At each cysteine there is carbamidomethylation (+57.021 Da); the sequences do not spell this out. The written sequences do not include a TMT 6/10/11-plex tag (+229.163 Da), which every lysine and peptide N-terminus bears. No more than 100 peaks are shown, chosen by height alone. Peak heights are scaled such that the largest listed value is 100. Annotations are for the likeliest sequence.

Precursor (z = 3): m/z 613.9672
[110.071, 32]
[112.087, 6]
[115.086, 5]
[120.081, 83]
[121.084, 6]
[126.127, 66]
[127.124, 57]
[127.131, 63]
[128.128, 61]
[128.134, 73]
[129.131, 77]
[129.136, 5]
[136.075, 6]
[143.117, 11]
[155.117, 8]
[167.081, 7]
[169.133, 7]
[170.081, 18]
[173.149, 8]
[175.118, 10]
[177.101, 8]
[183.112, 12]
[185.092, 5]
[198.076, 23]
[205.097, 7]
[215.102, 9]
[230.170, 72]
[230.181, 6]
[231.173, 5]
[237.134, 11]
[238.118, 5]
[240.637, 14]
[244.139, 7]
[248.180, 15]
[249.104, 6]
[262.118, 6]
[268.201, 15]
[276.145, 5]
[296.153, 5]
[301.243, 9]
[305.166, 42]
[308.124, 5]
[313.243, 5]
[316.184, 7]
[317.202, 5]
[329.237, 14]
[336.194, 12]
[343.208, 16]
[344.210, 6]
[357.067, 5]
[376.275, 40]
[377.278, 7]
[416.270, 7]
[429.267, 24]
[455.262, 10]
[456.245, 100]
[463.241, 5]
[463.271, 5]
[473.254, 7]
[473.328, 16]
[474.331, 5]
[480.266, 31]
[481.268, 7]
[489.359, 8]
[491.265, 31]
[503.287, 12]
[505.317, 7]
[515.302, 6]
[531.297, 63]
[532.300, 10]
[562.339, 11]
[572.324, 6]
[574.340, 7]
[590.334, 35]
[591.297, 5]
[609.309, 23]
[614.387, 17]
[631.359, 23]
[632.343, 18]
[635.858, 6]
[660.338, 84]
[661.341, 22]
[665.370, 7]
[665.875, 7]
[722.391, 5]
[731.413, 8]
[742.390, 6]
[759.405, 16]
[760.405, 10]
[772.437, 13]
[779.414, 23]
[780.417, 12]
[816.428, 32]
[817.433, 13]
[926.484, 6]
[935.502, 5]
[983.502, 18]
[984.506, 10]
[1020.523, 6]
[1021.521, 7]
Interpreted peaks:
- 175.12: y1
- 329.24: b1
- 416.27: b2
- 531.30: b3
- 660.34: b4
- 759.41: b5
- 816.43: b6
- 1020.52: b8
- 244.14: y2-98
- 343.21: y3-98
- 480.27: y4-98
- 240.64: y4-98^2
- 609.31: y5-98
- 722.39: y6-98
- 779.41: y7-98
- 926.48: y8-98
- 983.50: y9-98
- 301.24: a1
- 632.34: a4
- 731.41: a5
- 262.12: GFG internal
- 110.07: imm(H)
- 112.09: imm(R-17)
- 120.08: imm(F)
- 230.17: whole tag
- 126.13: tag reporter
- 127.12: tag reporter
- 127.13: tag reporter
- 128.13: tag reporter
- 128.13: tag reporter
- 129.13: tag reporter
- 129.14: tag reporter
- 121.08: imm(F) isotope
- 231.17: whole tag isotope
- 344.21: y3-98 isotope
- 481.27: y4-98 isotope
- 532.30: b3 isotope
- 661.34: b4 isotope
- 760.41: b5 isotope
- 780.42: y7-98 isotope
- 817.43: b6 isotope
- 984.51: y9-98 isotope
- 1021.52: b8 isotope
Peptide candidates:
1) VSDEVGFGLEHVS[+79.9663]R, 0.99
Precursor error: +1.7 ppm
Explained intensity: 61%
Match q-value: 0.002
Source protein: Phosphofurin acidic cluster sorting protein 1 (PACS1, Q6VY07)
Location: 343-356
Organism: Homo sapiens
Residues whose order the peaks leave open: F7-G8, L9-S13

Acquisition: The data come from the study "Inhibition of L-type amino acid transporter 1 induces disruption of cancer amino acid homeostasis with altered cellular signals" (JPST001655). The sample was sourced from Homo sapiens. Experimental condition: material: biliary tract cancer cells; strain: KKU-100; time: 15 min; extract: Fe(III)-IMAC phosphopeptide enrichment. Proteolysis: trypsin. MS/MS acquired on Q Exactive.